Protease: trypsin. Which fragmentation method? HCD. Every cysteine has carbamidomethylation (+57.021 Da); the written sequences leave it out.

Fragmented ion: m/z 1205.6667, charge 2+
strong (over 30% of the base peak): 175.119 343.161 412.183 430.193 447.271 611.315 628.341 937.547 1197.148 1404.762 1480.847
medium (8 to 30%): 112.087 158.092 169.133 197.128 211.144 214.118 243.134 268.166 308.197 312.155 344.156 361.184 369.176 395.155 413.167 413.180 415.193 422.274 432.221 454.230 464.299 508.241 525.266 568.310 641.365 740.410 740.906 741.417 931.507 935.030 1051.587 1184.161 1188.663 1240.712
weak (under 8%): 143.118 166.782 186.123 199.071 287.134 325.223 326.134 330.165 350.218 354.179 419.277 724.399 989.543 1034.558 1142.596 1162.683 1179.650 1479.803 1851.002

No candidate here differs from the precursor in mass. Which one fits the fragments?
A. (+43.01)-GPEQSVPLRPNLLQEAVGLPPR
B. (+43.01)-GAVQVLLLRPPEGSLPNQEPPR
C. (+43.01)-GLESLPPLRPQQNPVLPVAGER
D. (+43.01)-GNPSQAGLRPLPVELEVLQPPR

Which one? C, (+43.01)-GLESLPPLRPQQNPVLPVAGER.

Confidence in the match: high, 99%
Fragment ions: R-NH3 immonium (112.09) | y1-NH3 (158.09) | PV-CO internal (169.13) | y1 (175.12) | a2 (186.12) | PV internal (197.13) | LP internal (211.14) | b2 (214.12) | LE internal (243.13) | PVA internal (268.17) | y2-NH3 (287.13) | LPP internal (308.20) | LES-H2O internal (312.16) | LES internal (330.17) | b3 (343.16) | y3-NH3 (344.16) | PQQ internal (354.18) | y3 (361.18) | b4-H2O (412.18) | y4-NH3 (415.19) | b4 (430.19) | y4 (432.22) | PVAGE internal (454.23) | PPLR internal (464.30) | b5-H2O (525.27) | y6-NH3 (611.32) | y6 (628.34) | y7-NH3 (724.40) | y9 (937.55) | b9-NH3 (989.54) | y10-NH3 (1034.56) | y10 (1051.59) | y11 (1179.65) | prec-NH3²⁺ (1197.15) | y13 (1404.76)